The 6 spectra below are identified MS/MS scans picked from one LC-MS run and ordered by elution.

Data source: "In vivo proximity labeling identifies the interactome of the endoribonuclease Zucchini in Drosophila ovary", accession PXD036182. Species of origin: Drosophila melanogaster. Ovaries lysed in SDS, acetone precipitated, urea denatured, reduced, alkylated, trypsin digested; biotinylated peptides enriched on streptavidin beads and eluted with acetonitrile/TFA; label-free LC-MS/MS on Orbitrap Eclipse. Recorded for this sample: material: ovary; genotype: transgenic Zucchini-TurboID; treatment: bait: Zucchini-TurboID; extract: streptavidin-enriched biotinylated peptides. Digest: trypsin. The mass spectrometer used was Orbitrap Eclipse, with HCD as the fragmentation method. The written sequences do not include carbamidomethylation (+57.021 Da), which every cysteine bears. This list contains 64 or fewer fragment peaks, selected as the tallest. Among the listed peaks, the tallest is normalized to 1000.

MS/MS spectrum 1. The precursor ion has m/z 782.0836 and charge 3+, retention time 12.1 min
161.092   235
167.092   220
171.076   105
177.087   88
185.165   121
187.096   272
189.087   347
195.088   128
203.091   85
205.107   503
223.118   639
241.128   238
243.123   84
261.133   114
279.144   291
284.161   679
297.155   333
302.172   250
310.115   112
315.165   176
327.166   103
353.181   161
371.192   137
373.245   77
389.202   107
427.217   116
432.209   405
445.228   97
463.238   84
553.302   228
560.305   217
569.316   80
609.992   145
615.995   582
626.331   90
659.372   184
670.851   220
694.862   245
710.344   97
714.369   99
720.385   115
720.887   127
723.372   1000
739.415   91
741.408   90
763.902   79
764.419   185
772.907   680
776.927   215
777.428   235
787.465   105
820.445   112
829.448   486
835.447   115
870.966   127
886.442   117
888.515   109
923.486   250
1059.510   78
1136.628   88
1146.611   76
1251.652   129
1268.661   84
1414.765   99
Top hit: STLVGHDTFTKVKPSAASIDAAK
Estimated confidence: fairly confident, 90%
Annotated peaks:
m/z 161.092: a2
m/z 171.076: b2-18
m/z 189.087: b2
m/z 284.161: b3-18
m/z 302.172: b3
m/z 710.344: b7
m/z 835.447: b16^2
m/z 870.966: b17^2
m/z 1059.510: b10
m/z 1268.661: b12-18
m/z 1414.765: b13

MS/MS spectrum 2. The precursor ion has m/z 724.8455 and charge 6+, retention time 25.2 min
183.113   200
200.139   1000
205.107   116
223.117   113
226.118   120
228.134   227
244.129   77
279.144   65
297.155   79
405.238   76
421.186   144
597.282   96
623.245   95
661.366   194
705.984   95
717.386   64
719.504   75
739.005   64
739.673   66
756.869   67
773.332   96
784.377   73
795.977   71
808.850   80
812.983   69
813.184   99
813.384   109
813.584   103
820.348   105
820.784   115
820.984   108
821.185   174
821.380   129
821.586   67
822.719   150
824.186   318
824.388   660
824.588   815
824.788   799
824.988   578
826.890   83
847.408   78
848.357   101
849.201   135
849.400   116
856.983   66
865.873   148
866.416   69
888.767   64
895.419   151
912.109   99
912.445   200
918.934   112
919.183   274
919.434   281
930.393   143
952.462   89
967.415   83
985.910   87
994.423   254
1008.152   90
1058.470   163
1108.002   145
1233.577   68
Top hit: NLGSGDKPDYFQCKAVVHIVKQENAFYRACPQSDCNK
Estimated confidence: fairly confident, 90%
Annotated peaks:
m/z 200.139: a2
m/z 228.134: b2
m/z 244.129: y2-17
m/z 421.186: y3
m/z 623.245: y5
m/z 705.984: y17^3
m/z 739.005: y18^3
m/z 773.332: y12^2
m/z 808.850: y13^2
m/z 848.357: y7
m/z 865.873: y14^2
m/z 912.109: y23^3
m/z 912.445: y23^3 iso1
m/z 930.393: y15^2
m/z 985.910: y16-17^2
m/z 994.423: y16^2
m/z 1008.152: y25^3
m/z 1058.470: y17^2
m/z 1108.002: y18^2

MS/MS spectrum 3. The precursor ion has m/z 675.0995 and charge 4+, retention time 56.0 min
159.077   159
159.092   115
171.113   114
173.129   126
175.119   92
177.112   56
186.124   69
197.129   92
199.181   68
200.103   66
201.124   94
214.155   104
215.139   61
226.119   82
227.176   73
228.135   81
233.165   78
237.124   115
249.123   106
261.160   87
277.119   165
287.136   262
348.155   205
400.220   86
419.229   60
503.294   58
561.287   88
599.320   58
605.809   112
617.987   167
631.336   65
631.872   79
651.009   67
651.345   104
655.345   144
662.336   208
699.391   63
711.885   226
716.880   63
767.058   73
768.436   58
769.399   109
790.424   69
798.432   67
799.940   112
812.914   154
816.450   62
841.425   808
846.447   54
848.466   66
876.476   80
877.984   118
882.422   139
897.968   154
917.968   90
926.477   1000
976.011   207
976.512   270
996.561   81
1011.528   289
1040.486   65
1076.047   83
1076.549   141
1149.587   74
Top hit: SAQIFEAVGLGSDLVAKCFRGTQSR
Estimated confidence: confident, 99%
Annotated peaks:
m/z 159.077: b2
m/z 171.113: int AV
m/z 175.119: y1
m/z 200.103: int AQ
m/z 228.135: int AVG
m/z 233.165: int IF-28
m/z 237.124: y4-18^2
m/z 249.123: int FE-28
m/z 261.160: int IF
m/z 277.119: int FE
m/z 287.136: b3
m/z 348.155: int FEA
m/z 400.220: b4
m/z 561.287: y15^3
m/z 605.809: y10^2
m/z 617.987: y17^3
m/z 651.009: y18^3
m/z 651.345: y18^3 iso1
m/z 655.345: y11^2
m/z 711.885: y12^2
m/z 769.399: y13^2
m/z 812.914: y14^2
m/z 841.425: y15^2
m/z 897.968: y16^2
m/z 917.968: y17-17^2
m/z 926.477: y17^2
m/z 976.011: y18^2
m/z 976.512: y18^2 iso1
m/z 1011.528: y19^2
m/z 1076.047: y20^2
m/z 1076.549: y20^2 iso1
m/z 1149.587: y21^2

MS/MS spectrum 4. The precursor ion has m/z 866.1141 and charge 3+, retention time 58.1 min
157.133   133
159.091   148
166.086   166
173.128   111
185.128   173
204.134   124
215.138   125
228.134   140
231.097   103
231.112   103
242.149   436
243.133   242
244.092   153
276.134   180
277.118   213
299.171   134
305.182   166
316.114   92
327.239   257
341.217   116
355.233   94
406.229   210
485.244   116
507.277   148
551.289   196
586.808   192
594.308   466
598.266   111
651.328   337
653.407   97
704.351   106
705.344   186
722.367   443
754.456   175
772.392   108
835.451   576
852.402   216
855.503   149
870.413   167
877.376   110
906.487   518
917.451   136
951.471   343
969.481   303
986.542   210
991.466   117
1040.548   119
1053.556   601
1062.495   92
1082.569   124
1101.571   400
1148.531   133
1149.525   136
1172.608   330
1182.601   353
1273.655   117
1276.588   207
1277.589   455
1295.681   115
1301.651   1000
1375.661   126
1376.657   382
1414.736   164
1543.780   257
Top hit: ALNVRVTTMDAELEFAIQSTTTGK
Estimated confidence: confident, 99%
Annotated peaks:
m/z 157.133: a2
m/z 185.128: b2
m/z 204.134: y2
m/z 215.138: int EL-28
m/z 228.134: int LN
m/z 242.149: int IQ
m/z 243.133: int EL
m/z 277.118: int EF
m/z 299.171: b3
m/z 305.182: y3
m/z 316.114: int DAE
m/z 406.229: y4
m/z 507.277: y5
m/z 551.289: b10^2
m/z 586.808: b11^2
m/z 594.308: y6
m/z 651.328: b12^2
m/z 653.407: b6
m/z 704.351: y7-18
m/z 705.344: y7-17
m/z 722.367: y7
m/z 754.456: b7
m/z 772.392: b14^2
m/z 835.451: y8
m/z 855.503: b8
m/z 906.487: y9
m/z 986.542: b9
m/z 1053.556: y10
m/z 1101.571: b10
m/z 1172.608: b11
m/z 1182.601: y11
m/z 1273.655: a12
m/z 1295.681: y12
m/z 1301.651: b12
m/z 1414.736: b13
m/z 1543.780: b14

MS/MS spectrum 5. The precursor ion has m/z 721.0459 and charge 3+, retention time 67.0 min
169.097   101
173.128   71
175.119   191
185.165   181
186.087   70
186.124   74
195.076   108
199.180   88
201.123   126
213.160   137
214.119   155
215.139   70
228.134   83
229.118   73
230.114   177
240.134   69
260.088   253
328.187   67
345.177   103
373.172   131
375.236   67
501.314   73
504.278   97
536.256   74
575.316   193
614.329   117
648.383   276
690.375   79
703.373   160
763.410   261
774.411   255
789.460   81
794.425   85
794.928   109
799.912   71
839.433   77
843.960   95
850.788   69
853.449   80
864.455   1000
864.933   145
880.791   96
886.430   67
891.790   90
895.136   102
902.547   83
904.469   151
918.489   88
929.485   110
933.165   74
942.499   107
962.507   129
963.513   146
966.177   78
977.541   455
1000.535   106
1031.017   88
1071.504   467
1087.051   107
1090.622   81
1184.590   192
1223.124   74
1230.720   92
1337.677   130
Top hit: VNMAVHSFGQIITDFNLVR
Estimated confidence: confident, 99%
Annotated peaks:
m/z 175.119: y1
m/z 186.124: a2
m/z 214.119: b2
m/z 501.314: y4
m/z 536.256: b10^2
m/z 648.383: y5
m/z 703.373: y12-17^2
m/z 763.410: y6
m/z 864.455: y7
m/z 886.430: b8
m/z 977.541: y8
m/z 1071.504: b10
m/z 1090.622: y9
m/z 1184.590: b11

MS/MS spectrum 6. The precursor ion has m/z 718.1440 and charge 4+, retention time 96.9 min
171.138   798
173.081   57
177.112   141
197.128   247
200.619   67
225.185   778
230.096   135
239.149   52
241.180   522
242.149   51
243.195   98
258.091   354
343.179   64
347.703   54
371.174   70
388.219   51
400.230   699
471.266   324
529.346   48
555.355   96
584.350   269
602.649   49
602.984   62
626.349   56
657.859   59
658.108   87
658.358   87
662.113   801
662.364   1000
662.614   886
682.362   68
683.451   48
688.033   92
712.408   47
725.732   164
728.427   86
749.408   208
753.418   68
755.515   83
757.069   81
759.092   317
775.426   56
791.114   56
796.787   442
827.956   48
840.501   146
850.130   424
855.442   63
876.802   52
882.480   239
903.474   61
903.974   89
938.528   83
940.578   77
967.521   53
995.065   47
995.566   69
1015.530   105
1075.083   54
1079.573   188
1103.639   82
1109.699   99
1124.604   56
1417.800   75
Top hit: [-17.0265]-QIPCITTMLTRILRFSDKQLAPAGR
Estimated confidence: fairly confident, 90%
Annotated peaks:
m/z 197.128: a2
m/z 200.619: y4^2
m/z 371.174: int IPC
m/z 400.230: y4
m/z 471.266: y5
m/z 584.350: y6
m/z 662.113: y23^4
m/z 662.364: y23^4 iso1
m/z 662.614: y23^4 iso2
m/z 712.408: y7
m/z 759.092: y20^3
m/z 796.787: y21^3
m/z 840.501: y8
m/z 850.130: y22^3
m/z 882.480: y23^3
m/z 1015.530: b17^2
m/z 1079.573: b18^2